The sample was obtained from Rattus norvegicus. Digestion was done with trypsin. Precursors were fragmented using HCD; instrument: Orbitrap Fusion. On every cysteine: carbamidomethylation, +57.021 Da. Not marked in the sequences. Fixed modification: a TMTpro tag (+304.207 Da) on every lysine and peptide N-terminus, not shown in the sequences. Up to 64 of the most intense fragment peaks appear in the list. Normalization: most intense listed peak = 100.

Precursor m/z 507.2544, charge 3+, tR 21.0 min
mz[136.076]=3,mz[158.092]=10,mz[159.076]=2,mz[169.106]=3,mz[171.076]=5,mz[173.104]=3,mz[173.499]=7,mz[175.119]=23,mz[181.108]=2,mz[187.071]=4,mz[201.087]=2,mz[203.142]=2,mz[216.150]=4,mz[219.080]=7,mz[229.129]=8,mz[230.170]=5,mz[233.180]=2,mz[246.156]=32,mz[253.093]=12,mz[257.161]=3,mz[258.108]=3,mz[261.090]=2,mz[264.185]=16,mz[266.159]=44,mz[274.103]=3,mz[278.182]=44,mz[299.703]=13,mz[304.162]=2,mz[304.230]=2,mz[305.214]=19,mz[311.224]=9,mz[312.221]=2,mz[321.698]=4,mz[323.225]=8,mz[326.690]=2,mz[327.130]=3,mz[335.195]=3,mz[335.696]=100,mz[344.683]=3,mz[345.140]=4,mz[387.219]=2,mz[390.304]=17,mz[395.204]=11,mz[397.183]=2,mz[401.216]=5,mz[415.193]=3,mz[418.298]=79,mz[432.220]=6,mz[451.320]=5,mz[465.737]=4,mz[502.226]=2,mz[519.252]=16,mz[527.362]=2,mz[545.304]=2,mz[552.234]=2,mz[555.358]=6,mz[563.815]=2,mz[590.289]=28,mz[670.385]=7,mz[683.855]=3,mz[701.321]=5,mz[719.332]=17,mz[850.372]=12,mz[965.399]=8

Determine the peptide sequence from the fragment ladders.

A precursor at m/z 507.2544 with charge 3+ means a neutral mass of 1518.741 Da.

y series read C-terminus first; origin at water plus a proton (19.018):
y1 175.119: +156.101 = R
y2 246.156: +71.037 = A
y? 432.220: +186.064 = a gap that fits W, or A + D, or E + G (order open)
y? 519.252: +87.032 = S
y? 590.289: +71.037 = A
y? 719.332: +129.043 = E
y? 850.372: +131.040 = M
y? 965.399: +115.027 = D
Difference between MH+ and the last y ion: 554.35 = a gap that fits H + L/I, after taking off the terminal +304.21 (order open)

b ions read from the N-terminal end; the starting point is a proton (1.007):
b1 418.298: +417.291 = L/I with the terminal +304.21
b2 555.358: +137.060 = H
b3 670.385: +115.027 = D

Sequence with mass gaps: LHDMEAS{186.064}AR. L is written for L/I.

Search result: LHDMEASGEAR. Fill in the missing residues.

Gap 186.064 -> GE (186.064)
The peptide's calculated mass is 1518.742 Da.

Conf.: 99%
Fragment annotation: y1-NH3 = 158.092, int. AS = 159.076, y1 = 175.119, int. GE = 187.071, int. EA = 201.087, y2-NH3 = 229.129, y2 = 246.156, int. HD = 253.093, int. GEA = 258.108, int. ME = 261.090, int. SGE = 274.103, b2^2+ = 278.182, cleaved tag = 305.214, b3-H2O^2+ = 326.690, b3^2+ = 335.696, int. EASG = 345.140, a1 = 390.304, b4^2+ = 401.216, y4-NH3 = 415.193, b1 = 418.298, y4 = 432.220, b5^2+ = 465.737, y5-NH3 = 502.226, y5 = 519.252, a2 = 527.362, b2 = 555.358, y6 = 590.289, b3 = 670.385, y7-H2O = 701.321, y7 = 719.332, y8 = 850.372, y9 = 965.399